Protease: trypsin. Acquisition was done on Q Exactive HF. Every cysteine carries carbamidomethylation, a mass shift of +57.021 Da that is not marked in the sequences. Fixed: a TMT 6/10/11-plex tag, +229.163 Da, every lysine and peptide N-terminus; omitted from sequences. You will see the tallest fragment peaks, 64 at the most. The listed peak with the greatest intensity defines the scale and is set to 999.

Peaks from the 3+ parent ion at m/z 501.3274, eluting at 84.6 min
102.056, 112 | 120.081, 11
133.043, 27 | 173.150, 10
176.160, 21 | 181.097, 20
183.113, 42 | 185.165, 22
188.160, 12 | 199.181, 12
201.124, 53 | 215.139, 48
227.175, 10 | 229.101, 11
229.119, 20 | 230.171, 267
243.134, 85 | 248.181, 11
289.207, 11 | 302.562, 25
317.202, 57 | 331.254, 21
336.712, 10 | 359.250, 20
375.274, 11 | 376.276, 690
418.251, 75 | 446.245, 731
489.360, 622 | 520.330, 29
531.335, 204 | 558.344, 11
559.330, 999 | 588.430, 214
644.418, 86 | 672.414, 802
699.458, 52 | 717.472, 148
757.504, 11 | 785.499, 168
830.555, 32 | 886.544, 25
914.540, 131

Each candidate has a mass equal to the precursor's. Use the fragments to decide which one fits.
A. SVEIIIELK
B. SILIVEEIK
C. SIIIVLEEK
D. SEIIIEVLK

Option D. The matched b and y ions number 3 for A, 3 for B, 2 for C and 11 for D.

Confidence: very high
Fragment annotation:
m/z 102.056: immonium E
m/z 199.181: int II-CO
m/z 201.124: int EV-CO
m/z 215.139: int EI-CO
m/z 227.175: int II
m/z 229.119: int EV
m/z 230.171: tag ion
m/z 243.134: int EI
m/z 289.207: a1
m/z 317.202: b1
m/z 359.250: y1-NH3
m/z 376.276: y1
m/z 418.251: a2
m/z 446.245: b2
m/z 489.360: y2
m/z 531.335: a3
m/z 559.330: b3
m/z 588.430: y3
m/z 644.418: a4
m/z 672.414: b4
m/z 699.458: y4-H2O
m/z 717.472: y4
m/z 757.504: a5
m/z 785.499: b5
m/z 830.555: y5
m/z 886.544: a6
m/z 914.540: b6